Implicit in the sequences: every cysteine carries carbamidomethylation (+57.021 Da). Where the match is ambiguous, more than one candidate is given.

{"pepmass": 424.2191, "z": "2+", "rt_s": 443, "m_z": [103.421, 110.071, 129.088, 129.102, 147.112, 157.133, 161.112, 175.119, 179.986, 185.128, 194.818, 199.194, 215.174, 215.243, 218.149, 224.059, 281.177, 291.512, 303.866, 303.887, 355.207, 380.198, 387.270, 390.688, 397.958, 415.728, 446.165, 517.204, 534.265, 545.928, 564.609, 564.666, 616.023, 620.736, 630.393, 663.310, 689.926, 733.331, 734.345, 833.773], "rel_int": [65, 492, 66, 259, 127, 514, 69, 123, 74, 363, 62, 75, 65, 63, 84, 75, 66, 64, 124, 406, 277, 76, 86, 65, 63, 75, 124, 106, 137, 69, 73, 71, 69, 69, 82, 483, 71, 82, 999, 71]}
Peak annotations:
- y1, 147.112
- y2, 218.149
- y4, 534.265
- y5, 663.310
- y6, 734.345
- b2, 185.128
- y1-H2O, 129.102
- a2, 157.133
- internal EYH(ox), 446.165
- internal AEYH(ox), 517.204
- H immonium, 110.071
Proposed sequence: LAEYH(ox)AK, unlikely
Measured neutral mass: 846.424 Da

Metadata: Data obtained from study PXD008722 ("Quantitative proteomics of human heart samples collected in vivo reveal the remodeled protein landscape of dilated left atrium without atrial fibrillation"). The sample is from Homo sapiens. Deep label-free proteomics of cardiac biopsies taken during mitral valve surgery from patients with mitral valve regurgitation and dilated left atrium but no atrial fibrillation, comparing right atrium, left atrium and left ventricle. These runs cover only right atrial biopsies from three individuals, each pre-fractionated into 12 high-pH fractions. Conditions of this sample: material: right atrium biopsy; clinical group: mitral valve regurgitation; fraction: 5. The digest was prepared with trypsin. The peptide ions were fragmented by HCD; the mass spectrometer was Q Exactive.